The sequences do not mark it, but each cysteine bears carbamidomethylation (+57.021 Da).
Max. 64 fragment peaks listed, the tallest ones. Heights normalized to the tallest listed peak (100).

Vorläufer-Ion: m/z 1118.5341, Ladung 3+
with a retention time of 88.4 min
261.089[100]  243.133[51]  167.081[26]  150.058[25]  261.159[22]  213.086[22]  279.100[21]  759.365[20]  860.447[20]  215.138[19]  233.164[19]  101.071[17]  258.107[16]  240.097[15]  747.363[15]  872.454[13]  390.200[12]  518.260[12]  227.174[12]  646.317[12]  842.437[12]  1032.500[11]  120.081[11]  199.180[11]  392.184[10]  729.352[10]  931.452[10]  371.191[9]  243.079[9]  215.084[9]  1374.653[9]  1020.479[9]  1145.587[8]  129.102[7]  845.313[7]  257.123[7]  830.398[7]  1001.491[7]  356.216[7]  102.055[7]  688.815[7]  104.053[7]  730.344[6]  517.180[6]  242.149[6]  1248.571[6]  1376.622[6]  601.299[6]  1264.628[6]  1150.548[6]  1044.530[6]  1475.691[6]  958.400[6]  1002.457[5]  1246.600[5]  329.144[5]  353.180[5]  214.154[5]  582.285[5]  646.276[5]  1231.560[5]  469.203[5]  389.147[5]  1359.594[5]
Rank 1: FLEQQTLCNNQVNDLTTALKEMEQLLEM, 0.99
Molecular formula: C142H233N37O50S3 | Precursor mass error: -5.5 ppm | Intensity explained: 73% | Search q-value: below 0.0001 | Taxon: Homo sapiens
What each peak is:
| m/z | ion |
|---|---|
| 101.07 | immonium Q |
| 102.06 | immonium E |
| 104.05 | immonium M |
| 120.08 | immonium F |
| 150.06 | y1 |
| 199.18 | internal LL-CO |
| 214.15 | internal QL-CO |
| 215.14 | internal TL |
| 227.17 | internal LL |
| 233.16 | a2 |
| 240.10 | internal EQ-H2O |
| 242.15 | internal QL |
| 243.13 | internal LE |
| 257.12 | internal QQ |
| 258.11 | internal EQ |
| 261.09 | y2-H2O |
| 261.16 | b2 |
| 279.10 | y2 |
| 329.14 | internal VND |
| 353.18 | internal LEQ-H2O |
| 356.22 | internal LLE |
| 371.19 | internal LEQ |
| 389.15 | internal MEQ |
| 390.20 | b3 |
| 392.18 | y3 |
| 517.18 | internal CNNQ |
| 518.26 | b4 |
| 646.32 | b5 |
| 729.35 | b6-H2O |
| 730.34 | b6-NH3 |
| 747.36 | b6 |
| 842.44 | b7-H2O |
| 860.45 | b7 |
| 931.45 | y16-NH3++ |
| 1020.48 | b8 |
| 1150.55 | y9 |
| 1246.60 | y10-NH3 |
| 1248.57 | b10 |
| 1359.59 | b11-NH3 |
| 1376.62 | b11 |
| 1475.69 | b12 |

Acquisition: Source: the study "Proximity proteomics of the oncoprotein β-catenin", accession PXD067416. Material from Homo sapiens was analysed. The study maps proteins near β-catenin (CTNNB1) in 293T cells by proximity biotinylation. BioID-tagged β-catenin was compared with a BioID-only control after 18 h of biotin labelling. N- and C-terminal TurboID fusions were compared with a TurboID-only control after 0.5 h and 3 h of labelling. Sample details: strain: HEK293T; material: cells, streptavidin pull-down of biotinylated proteins; treatment: biotin; dose: 500 µM biotin; time: 3 h biotin labelling; medium: DMEM with 10% fetal bovine serum. Proteins were subjected to digestion with trypsin. The fragmentation method was HCD, and the measurements were made on LTQ Orbitrap Velos.